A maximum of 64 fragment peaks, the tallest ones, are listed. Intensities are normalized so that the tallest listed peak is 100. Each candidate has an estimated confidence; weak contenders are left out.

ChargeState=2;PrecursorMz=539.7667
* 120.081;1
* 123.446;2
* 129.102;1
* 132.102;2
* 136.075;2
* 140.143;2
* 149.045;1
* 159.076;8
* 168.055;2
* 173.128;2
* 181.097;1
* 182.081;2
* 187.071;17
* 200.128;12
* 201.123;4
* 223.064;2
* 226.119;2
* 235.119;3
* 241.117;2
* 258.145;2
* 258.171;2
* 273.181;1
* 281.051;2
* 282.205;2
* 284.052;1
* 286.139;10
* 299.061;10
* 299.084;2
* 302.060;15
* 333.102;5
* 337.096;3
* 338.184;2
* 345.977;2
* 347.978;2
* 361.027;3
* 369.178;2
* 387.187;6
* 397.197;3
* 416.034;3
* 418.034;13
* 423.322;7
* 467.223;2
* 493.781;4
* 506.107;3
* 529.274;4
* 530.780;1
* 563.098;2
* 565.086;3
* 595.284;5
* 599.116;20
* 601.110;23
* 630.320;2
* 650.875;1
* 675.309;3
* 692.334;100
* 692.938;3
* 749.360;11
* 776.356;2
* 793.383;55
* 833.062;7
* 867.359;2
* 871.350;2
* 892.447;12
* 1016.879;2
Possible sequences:
#1 DAVTPQERY [99%]
Bonds covered: 7 of 8
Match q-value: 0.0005
Protein: Cyanocobalamin reductase / alkylcobalamin dealkylase (MMACHC, Q9Y4U1)
Location: 207-215
Organism: Homo sapiens
Fragment matches:
y(1)	182.08
y(2)	338.18
y(3)	467.22
y(4)	595.28
y(5)	692.33
y(6)	793.38
y(6)^2	397.20
y(7)	892.45
b(2)	187.07
b(3)	286.14
b(4)	387.19
y(5)-NH3	675.31
y(6)-NH3	776.36
b(4)-H2O	369.18
a(2)	159.08
a(3)	258.15
internal VT-CO	173.13
internal VT	201.12
internal PQ	226.12
imm Y	136.08

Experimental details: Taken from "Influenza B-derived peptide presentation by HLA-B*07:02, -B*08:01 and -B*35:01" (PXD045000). Origin (species): Homo sapiens. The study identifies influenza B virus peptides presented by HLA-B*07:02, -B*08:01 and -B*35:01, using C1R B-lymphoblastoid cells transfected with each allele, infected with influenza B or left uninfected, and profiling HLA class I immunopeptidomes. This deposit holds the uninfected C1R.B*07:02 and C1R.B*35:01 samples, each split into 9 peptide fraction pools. Sample conditions: strain: C1R.B*35:01; material: B-lymphoblastoid cells; genotype: transfected with HLA-B*35:01; treatment: uninfected; extract: HLA class I peptides immunopurified with W6/32 antibody; fraction: pool 7. No protease was added before measurement. The spectra were recorded on Q Exactive.